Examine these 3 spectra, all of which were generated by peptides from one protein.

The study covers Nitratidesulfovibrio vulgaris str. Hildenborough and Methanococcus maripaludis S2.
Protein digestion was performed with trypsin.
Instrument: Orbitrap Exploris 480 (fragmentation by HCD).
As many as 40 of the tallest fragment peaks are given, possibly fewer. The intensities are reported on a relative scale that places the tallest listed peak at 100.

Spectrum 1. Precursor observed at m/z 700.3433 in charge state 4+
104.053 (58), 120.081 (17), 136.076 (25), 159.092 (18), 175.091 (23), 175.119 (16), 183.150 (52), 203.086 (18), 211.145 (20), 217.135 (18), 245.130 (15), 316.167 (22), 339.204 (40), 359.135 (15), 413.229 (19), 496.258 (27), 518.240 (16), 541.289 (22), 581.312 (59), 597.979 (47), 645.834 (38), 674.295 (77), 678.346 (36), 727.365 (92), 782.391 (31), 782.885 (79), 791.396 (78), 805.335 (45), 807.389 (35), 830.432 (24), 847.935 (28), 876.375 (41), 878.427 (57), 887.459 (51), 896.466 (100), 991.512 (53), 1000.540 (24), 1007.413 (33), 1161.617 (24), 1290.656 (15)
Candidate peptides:
1) MAPFAGWDMPIQYEGILAEHQHTR, probability 0.99
Peak identities:
m/z 104.053: Imm-M
m/z 120.081: Imm-F
m/z 136.076: Imm-Y
m/z 159.092: Imm-W
m/z 175.091: a2
m/z 175.119: y1
m/z 183.150: int. PI-CO
m/z 203.086: b2
m/z 211.145: int. PI
m/z 217.135: int. PF-CO
m/z 245.130: int. PF
m/z 316.167: int. APF
m/z 339.204: int. PIQ
m/z 359.135: int. GWD
m/z 413.229: y3
m/z 496.258: y8 2+
m/z 518.240: b5
m/z 541.289: y4
m/z 581.312: y10 2+
m/z 597.979: y15 3+
m/z 645.834: y11 2+
m/z 674.295: int. PFAGWD
m/z 678.346: y5
m/z 727.365: y12 2+
m/z 782.391: y13-H2O 2+
m/z 782.885: y13-NH3 2+
m/z 791.396: y13 2+
m/z 807.389: y6
m/z 847.935: y14 2+
m/z 876.375: b8
m/z 878.427: y7
m/z 887.459: y15-H2O 2+
m/z 896.466: y15 2+
m/z 991.512: y8
m/z 1007.413: b9
m/z 1161.617: y10
m/z 1290.656: y11

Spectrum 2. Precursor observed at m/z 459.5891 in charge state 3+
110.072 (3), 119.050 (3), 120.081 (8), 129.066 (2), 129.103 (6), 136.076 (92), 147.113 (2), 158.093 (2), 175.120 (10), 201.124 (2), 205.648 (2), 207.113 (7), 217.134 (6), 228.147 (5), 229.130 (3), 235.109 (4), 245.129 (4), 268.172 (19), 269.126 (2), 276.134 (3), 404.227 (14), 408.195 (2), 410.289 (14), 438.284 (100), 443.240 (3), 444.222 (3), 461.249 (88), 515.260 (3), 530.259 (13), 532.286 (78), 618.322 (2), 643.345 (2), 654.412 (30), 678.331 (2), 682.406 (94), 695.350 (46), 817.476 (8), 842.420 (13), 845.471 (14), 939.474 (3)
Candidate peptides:
1) RAPLPFYAGGTAR, probability 0.99
Peak identities:
m/z 120.081: Imm-F
m/z 129.066: int. AG
m/z 136.076: Imm-Y
m/z 158.093: y1-NH3
m/z 175.120: y1
m/z 207.113: int. YA-CO
m/z 217.134: int. PF-CO
m/z 228.147: b2
m/z 229.130: y2-NH3
m/z 235.109: int. YA
m/z 245.129: int. PF
m/z 268.172: b5 2+
m/z 404.227: y4
m/z 408.195: int. PFY
m/z 410.289: a4
m/z 438.284: b4
m/z 443.240: y5-H2O
m/z 444.222: y5-NH3
m/z 461.249: y5
m/z 515.260: y6-NH3
m/z 532.286: y6
m/z 654.412: a6
m/z 682.406: b6
m/z 695.350: y7
m/z 817.476: a7
m/z 842.420: y8
m/z 845.471: b7
m/z 939.474: y9

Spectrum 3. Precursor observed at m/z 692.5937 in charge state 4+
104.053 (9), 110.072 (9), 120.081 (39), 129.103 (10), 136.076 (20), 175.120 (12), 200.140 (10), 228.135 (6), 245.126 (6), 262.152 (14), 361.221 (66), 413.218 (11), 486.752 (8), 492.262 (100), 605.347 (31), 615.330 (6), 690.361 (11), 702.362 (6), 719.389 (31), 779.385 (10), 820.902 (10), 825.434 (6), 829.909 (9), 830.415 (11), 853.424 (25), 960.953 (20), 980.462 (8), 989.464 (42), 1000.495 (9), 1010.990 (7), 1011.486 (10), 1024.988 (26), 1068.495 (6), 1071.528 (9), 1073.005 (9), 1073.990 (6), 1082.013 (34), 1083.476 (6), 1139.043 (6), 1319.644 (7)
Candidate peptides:
1) SFRELGYFAFTHTTFDGANLMVSR, probability 0.99
Peak identities:
m/z 104.053: Imm-M
m/z 110.072: Imm-H
m/z 120.081: Imm-F
m/z 136.076: Imm-Y
m/z 175.120: y1
m/z 200.140: int. NL-CO
m/z 228.135: int. NL
m/z 245.126: y2-NH3
m/z 262.152: y2
m/z 361.221: y3
m/z 492.262: y4
m/z 605.347: y5
m/z 615.330: b5-H2O
m/z 690.361: b6
m/z 702.362: y6-NH3
m/z 719.389: y6
m/z 779.385: b13 2+
m/z 820.902: b14-H2O 2+
m/z 825.434: a7
m/z 829.909: b14 2+
m/z 830.415: y8-NH3
m/z 853.424: b7
m/z 960.953: b16 2+
m/z 980.462: b17-H2O 2+
m/z 989.464: b17 2+
m/z 1000.495: b8
m/z 1024.988: b18 2+
m/z 1071.528: b9
m/z 1073.005: b19-H2O 2+
m/z 1082.013: b19 2+
m/z 1319.644: b11

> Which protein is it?
aminomethyltransferase (gcvT, Q72BF2, Nitratidesulfovibrio vulgaris).

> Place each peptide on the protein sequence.
MAPFAGWDMPIQYEGILAEHQHTR (20-43), SFRELGYFAFTHTTFDGANLMVSR (164-187), RAPLPFYAGGTAR (345-357).

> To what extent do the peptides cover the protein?
17% of the sequence (61 out of 362 residues).